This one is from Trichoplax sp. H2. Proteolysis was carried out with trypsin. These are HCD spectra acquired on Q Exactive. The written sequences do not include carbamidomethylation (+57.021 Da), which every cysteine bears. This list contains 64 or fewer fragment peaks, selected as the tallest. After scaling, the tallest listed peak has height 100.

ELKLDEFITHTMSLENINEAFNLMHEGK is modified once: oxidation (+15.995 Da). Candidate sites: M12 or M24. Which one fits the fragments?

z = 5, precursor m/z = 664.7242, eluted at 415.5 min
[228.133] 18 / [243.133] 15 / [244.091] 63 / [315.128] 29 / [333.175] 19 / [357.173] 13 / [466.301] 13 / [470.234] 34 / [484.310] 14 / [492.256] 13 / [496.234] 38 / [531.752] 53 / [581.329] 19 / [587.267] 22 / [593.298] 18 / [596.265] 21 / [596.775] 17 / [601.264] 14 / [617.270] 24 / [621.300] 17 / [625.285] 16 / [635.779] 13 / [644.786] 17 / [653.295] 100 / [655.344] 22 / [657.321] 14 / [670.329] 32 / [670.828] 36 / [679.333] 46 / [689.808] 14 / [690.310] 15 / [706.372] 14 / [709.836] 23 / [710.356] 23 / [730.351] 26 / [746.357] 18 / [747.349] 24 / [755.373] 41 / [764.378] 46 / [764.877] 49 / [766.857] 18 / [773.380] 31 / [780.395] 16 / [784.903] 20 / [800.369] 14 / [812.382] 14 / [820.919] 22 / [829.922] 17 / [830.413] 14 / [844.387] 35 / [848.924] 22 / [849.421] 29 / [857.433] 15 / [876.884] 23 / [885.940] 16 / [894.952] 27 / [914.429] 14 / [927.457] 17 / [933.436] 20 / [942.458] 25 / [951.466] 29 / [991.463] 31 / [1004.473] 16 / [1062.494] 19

The modification is located at M24, i.e. ELKLDEFITHTMSLENINEAFNLM[Oxidation]HEGK. y8++ at 496.234, y9++ at 531.752 and y11++ at 653.295 will fit M24 but will not fit M12.

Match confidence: confident
Fragment annotation: 653.30 [y11++], 244.09 [internal-EN], 531.75 [y9++], 764.88 [b13-H2O++ isotope], 764.38 [b13-H2O++], 496.23 [y8++], 844.39 [y7], 470.23 [y4], 991.46 [y8], 773.38 [b13++], 315.13 [internal-NEA], 951.47 [b16++], 730.35 [y6], 942.46 [b16-H2O++], 617.27 [y5], 709.84 [y12++], 710.36 [b18+++], 820.92 [b14-H2O++], 655.34 [b11-H2O++], 587.27 [y10-H2O++], 1062.49 [y9], 581.33 [b5-H2O], 333.18 [y3], 766.86 [y13++], 228.13 [internal-NI], 621.30 [y11-CH4SO++], 927.46 [y8-CH4SO], 644.79 [y11-NH3++], 829.92 [b14++], 780.40 [y7-CH4SO], 857.43 [b7-H2O], 243.13 [b2], 484.31 [b4], 466.30 [b4-H2O], 357.17 [internal-LEN]